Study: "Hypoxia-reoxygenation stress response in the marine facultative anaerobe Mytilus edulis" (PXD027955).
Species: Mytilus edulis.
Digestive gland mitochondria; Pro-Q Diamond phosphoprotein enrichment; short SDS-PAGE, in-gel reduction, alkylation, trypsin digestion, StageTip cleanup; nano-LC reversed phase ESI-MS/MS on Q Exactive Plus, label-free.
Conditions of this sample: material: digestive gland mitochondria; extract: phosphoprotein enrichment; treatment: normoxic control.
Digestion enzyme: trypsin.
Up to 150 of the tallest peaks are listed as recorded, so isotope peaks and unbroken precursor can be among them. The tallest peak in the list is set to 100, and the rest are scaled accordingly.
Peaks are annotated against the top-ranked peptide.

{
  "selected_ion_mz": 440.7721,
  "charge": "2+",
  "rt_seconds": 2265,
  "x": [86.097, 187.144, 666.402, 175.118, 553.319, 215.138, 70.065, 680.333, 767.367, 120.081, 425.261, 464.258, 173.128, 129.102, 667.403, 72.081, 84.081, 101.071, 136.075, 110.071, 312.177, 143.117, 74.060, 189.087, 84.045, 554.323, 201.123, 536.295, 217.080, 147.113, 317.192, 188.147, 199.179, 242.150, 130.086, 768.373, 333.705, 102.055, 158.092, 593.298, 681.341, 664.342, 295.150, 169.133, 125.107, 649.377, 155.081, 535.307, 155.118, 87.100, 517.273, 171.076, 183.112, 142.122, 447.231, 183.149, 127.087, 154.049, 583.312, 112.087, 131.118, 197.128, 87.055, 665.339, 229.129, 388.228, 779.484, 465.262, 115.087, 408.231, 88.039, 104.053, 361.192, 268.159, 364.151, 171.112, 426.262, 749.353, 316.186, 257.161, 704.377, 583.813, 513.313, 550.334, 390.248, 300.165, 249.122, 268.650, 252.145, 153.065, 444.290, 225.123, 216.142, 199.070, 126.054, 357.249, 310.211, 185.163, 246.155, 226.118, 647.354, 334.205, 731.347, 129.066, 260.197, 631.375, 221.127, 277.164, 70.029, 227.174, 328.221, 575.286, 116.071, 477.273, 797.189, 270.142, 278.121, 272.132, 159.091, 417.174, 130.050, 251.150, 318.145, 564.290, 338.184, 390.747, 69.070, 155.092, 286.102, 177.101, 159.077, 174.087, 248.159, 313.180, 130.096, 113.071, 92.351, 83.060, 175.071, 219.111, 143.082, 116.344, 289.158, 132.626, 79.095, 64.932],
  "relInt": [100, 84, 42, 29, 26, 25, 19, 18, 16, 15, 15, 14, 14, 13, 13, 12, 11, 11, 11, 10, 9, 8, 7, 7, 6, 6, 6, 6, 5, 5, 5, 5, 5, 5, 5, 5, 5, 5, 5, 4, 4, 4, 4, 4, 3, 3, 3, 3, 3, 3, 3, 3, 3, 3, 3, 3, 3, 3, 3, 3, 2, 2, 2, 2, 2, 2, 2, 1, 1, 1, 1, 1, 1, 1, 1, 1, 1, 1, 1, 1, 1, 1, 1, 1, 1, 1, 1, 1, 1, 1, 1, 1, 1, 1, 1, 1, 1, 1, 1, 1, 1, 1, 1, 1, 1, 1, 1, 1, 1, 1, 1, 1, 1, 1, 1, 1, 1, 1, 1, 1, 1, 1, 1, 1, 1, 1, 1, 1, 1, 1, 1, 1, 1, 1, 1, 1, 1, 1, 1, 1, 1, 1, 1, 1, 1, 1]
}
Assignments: 175.118 y_1, 312.177 y_2, 425.261 y_3, 553.319 y_4, 277.164 y_4 2+, 666.402 y_5, 333.705 y_5 2+, 779.484 y_6, 390.248 y_6 2+, 215.138 b_2, 328.221 b_3, 158.092 y_1-NH3, 295.150 y_2-NH3, 408.231 y_3-NH3, 535.307 y_4-H2O, 536.295 y_4-NH3, 268.650 y_4-NH3 2+, 649.377 y_5-NH3, 197.128 b_2-H2O, 310.211 b_3-H2O, 74.060 a_1, 187.144 a_2, 199.179 internal-LL-CO, 227.174 internal-LL, 242.150 internal-LQ, 251.150 internal-IH, 84.045 immonium Q-NH3, 86.097 immonium L/I, 101.071 immonium Q, 110.071 immonium H, 112.087 immonium R-NH3, 87.100 immonium L/I M+1, 188.147 a_2 M+1, 216.142 b_2 M+1, 313.180 y_2 M+1, 334.205 y_5 2+ M+1, 390.747 y_6 2+ M+1, 426.262 y_3 M+1, 554.323 y_4 M+1, 667.403 y_5 M+1
Suggested sequence: TLLQIHR, 0.99
Elemental formula: C39H69N13O10; Calculated monoisotopic mass: 879.5290 Da; Explained intensity: 58%; Bond coverage: 6 of 6; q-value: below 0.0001; Taxon: Mytilus edulis; Measured neutral mass: 879.530 Da; Order not shown by the fragments: none